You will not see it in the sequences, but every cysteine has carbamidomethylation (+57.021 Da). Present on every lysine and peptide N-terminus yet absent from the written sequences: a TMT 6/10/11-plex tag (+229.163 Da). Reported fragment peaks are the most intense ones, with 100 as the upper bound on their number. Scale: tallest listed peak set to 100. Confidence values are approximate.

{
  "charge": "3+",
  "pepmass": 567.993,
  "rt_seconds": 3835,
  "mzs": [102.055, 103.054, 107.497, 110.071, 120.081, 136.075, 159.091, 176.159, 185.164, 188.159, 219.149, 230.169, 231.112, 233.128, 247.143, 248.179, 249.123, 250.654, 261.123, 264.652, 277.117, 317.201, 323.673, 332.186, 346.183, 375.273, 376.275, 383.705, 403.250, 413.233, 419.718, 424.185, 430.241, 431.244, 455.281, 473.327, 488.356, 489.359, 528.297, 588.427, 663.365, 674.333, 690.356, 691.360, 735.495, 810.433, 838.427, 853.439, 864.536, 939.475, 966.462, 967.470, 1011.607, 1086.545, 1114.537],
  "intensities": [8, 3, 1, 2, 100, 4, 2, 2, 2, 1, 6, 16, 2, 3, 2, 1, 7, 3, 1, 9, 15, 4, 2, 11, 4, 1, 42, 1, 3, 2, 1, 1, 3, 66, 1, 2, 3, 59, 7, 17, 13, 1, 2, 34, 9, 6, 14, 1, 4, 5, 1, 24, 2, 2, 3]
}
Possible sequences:
1. SNPYFEFVLK: 0.99
Modifications: only the fixed ones
Calculated mass: 1700.9543 Da
Share of listed intensity explained: 89%
Cleavages seen: 9 of 9
Taxon: Homo sapiens
Observed mass: 1700.957 Da
Stretches of unproven order: none
Annotated peaks:
| m/z | ion |
|---|---|
| 102.055 | imm E |
| 120.081 | imm F |
| 136.075 | imm Y |
| 219.149 | int. FV-CO |
| 230.169 | whole tag |
| 233.128 | int. PY-CO |
| 247.143 | int. FV |
| 249.123 | int. FE-CO |
| 261.123 | int. PY |
| 277.117 | int. FE |
| 317.201 | b1 |
| 376.275 | y1 |
| 403.250 | a2 |
| 413.233 | b2-H2O |
| 424.185 | int. FEF |
| 431.244 | b2 |
| 489.359 | y2 |
| 528.297 | b3 |
| 588.427 | y3 |
| 663.365 | a4 |
| 674.333 | b4-NH3 |
| 691.360 | b4 |
| 735.495 | y4 |
| 810.433 | a5 |
| 838.427 | b5 |
| 864.536 | y5 |
| 939.475 | a6 |
| 967.470 | b6 |
| 1011.607 | y6 |
| 1086.545 | a7 |
| 1114.537 | b7 |

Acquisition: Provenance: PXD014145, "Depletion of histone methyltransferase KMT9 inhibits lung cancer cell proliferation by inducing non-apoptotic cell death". The sample was sourced from Homo sapiens. Cells lysed in RapiGest/HEPES, reduced (DTT), alkylated (iodoacetamide), two-step trypsin digestion, iST desalting, TMT-10plex labelling, high-pH reversed-phase fractionation; nanoLC C18 on Q Exactive Plus, DDA top-10. Conditions of this sample: strain: A549; material: cells; time: 3 days after transfection; medium: DMEM with 10% fetal calf serum; mixed conditions: siControl and siKMT9alpha knock-down, 4 replicates each. Peptides were produced with trypsin as the protease. The experiment used HCD for fragmentation.